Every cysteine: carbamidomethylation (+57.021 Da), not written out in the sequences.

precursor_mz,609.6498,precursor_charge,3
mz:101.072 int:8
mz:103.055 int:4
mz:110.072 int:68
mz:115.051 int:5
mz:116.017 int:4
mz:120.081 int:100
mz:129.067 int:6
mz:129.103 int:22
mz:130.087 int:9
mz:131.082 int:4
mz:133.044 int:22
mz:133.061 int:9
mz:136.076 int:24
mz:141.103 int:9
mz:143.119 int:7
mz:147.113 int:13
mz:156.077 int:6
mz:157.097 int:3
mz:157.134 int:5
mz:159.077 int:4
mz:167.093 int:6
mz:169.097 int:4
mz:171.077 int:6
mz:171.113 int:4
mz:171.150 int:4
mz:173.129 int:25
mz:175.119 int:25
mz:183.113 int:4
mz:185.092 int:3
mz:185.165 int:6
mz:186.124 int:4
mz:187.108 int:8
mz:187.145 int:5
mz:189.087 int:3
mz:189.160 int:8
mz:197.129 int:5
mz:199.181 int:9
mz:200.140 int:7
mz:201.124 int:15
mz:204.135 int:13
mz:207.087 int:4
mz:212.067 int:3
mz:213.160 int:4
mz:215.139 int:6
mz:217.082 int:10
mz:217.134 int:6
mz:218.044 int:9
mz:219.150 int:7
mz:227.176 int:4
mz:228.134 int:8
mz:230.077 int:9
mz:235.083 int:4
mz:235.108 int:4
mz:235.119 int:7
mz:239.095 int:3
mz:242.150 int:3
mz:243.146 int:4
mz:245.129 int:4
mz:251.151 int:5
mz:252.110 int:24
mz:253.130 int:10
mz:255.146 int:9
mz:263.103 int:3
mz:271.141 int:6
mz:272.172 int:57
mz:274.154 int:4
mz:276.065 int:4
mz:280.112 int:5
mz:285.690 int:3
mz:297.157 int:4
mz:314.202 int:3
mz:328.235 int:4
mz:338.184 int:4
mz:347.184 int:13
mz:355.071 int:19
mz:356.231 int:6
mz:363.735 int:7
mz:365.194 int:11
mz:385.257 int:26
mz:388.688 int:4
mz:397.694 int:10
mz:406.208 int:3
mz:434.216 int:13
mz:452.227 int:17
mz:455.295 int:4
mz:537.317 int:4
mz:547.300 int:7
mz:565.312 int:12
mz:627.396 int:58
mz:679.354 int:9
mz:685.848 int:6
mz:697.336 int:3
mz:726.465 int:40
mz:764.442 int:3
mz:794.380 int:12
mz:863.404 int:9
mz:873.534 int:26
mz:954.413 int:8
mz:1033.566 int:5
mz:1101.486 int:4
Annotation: 175.119 y1, 272.172 y2, 385.257 y3, 627.396 y4, 314.202 y4^2, 726.465 y5, 363.735 y5^2, 873.534 y6, 1033.566 y7, 252.110 b2, 365.194 b3, 452.227 b4, 565.312 b5, 679.354 b6, 794.380 b7, 397.694 b7^2, 954.413 b8, 1101.486 b9, 255.146 y2-NH3, 235.083 b2-NH3, 347.184 b3-H2O, 434.216 b4-H2O, 547.300 b5-H2O, 274.154 b5-H2O^2, 388.688 b7-H2O^2, 537.317 a5, 173.129 internal LS-CO, 183.113 internal LS-H2O, 200.140 internal NL-CO, 201.124 internal LS, 228.134 internal NL, 230.077 internal ND, 276.065 internal DC, 328.235 internal K(+114.04)I-CO, 356.231 internal K(+114.04)I, 110.072 H immonium, 120.081 F immonium, 133.044 C(cam) immonium
Ranking:
* HNLSLNDCFVK(+114.04)IPR [near certain, 99%]
Monoisotopic mass: 1825.9257 Da
Precursor mass error: +1.0 ppm
Explained intensity: 63%
Backbone bonds with an ion: 12 of 13
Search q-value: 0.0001

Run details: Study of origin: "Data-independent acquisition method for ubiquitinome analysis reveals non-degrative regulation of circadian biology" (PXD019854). Sample from Homo sapiens. Lysis in SDC buffer, reduction/alkylation, trypsin/LysC digestion; basic reversed-phase fractionation into 96 fractions concatenated into pools; K-ε-GG antibody diGly enrichment; nanoLC (50 cm C18) on Q Exactive HF-X, DDA Top12 HCD for library. The sample: strain: U2OS; material: cells; treatment: MG132 (proteasome inhibitor); dose: 10 µM; time: 4 h; medium: DMEM with 10% fetal bovine serum; extract: diGly (K-ε-GG) antibody enrichment; fraction: pool P1. Proteins were subjected to digestion with trypsin. Fragmentation technique: HCD.